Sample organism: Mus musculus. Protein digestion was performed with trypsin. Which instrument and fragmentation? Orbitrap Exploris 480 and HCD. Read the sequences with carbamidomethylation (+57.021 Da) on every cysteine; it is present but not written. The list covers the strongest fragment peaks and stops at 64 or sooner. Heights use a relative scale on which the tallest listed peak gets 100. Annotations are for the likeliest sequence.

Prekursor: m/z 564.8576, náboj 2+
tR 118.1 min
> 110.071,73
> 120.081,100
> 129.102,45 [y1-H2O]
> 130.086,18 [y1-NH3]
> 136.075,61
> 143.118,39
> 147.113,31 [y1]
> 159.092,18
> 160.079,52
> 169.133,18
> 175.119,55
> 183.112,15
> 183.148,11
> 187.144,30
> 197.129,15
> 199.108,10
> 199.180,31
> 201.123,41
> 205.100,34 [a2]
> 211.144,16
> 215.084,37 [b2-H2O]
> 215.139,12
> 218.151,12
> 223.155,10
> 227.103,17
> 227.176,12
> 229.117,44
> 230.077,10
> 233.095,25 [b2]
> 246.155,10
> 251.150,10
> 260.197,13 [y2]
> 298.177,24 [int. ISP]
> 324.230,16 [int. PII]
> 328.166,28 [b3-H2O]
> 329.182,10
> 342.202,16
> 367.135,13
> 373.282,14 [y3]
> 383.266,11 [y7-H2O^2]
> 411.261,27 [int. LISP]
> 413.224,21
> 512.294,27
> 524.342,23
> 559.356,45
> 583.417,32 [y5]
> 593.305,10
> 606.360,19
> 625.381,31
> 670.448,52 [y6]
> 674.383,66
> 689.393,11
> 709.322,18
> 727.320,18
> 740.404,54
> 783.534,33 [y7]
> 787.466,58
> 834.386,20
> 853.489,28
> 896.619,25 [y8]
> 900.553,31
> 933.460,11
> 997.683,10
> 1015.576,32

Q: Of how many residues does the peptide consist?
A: It has 10 residues.

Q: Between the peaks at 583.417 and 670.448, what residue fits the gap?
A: A gap of 87.031 fits serine (S), residue mass 87.032.

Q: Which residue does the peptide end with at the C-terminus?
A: It is lysine (K).

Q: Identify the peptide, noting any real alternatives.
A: MTLISPIILK (confidence 99%)